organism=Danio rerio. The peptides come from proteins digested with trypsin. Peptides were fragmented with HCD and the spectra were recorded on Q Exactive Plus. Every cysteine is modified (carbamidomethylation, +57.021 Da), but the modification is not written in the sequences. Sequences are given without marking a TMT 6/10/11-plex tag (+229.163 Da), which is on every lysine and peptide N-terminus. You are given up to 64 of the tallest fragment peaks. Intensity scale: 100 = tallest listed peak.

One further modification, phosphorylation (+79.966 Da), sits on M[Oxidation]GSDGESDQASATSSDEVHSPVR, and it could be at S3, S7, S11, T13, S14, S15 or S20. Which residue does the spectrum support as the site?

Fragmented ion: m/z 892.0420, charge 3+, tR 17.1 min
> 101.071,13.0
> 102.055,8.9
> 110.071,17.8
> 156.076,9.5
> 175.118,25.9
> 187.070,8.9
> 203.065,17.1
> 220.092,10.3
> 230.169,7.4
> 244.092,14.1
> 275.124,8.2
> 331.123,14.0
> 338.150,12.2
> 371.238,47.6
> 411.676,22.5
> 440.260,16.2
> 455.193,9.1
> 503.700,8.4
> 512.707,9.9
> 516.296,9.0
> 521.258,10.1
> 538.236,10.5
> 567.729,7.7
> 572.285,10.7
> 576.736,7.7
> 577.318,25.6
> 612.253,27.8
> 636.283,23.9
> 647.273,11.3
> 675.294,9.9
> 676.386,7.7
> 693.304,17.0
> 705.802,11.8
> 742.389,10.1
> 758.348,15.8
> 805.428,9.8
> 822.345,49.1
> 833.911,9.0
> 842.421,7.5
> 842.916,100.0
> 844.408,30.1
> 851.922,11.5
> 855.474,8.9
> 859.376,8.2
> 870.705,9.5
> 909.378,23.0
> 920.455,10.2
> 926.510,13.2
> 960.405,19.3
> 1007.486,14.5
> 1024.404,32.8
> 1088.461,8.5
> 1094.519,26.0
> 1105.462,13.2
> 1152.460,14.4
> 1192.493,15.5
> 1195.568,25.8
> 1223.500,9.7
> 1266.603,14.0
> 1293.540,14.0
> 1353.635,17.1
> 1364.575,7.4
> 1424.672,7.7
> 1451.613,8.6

It is on S20, making the peptide M[Oxidation]GSDGESDQASATSSDEVHS[Phospho]PVR. The modification must be on S20, not on S15, to fit y5^2 at 338.150 and y4 at 538.236. With the modification on S20 there is a fit to y5^2 at 338.150, y4 at 538.236 and y9 at 1105.462; with it on S14 there is not. What is seen for y5^2 at 338.150, y9 at 1105.462 and y10 at 1192.493 fits S20 and does not fit T13.

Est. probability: 0.99
Peak assignments: 175.118 is y1 +R | 371.238 is y3 +PV | 538.236 is y4 +S[Phospho] | 675.294 is y5 +H | 338.150 is y5^2 | 1105.462 is y9 | 1192.493 is y10 +S | 1293.540 is y11 +T | 647.273 is y11^2 | 1364.575 is y12 +A | 1451.613 is y13 +S | 521.258 is b3 +M[Oxidation]GS | 636.283 is b4 +D | 693.304 is b5 +G | 822.345 is b6 +E | 909.378 is b7 +S | 1024.404 is b8 +D | 1152.460 is b9 +Q | 1223.500 is b10 +A | 440.260 is y4-H3PO4 | 577.318 is y5-H3PO4 | 676.386 is y6-H3PO4 | 805.428 is y7-H3PO4 | 920.455 is y8-H3PO4 | 1007.486 is y9-H3PO4 | 1094.519 is y10-H3PO4 | 1195.568 is y11-H3PO4 | 1266.603 is y12-H3PO4 | 1353.635 is y13-H3PO4 | 1424.672 is y14-H3PO4 | 572.285 is b4-CH4SO | 758.348 is b6-CH4SO | 960.405 is b8-CH4SO | 1088.461 is b9-CH4SO | 859.376 is p-H3PO4^3 | 870.705 is p-CH4SO^3 | 187.070 is GE internal | 203.065 is SD internal | 244.092 is DQ internal | 331.123 is SDQ internal | 101.071 is imm(Q) | 102.055 is imm(E) | 110.071 is imm(H) | 230.169 is tag ion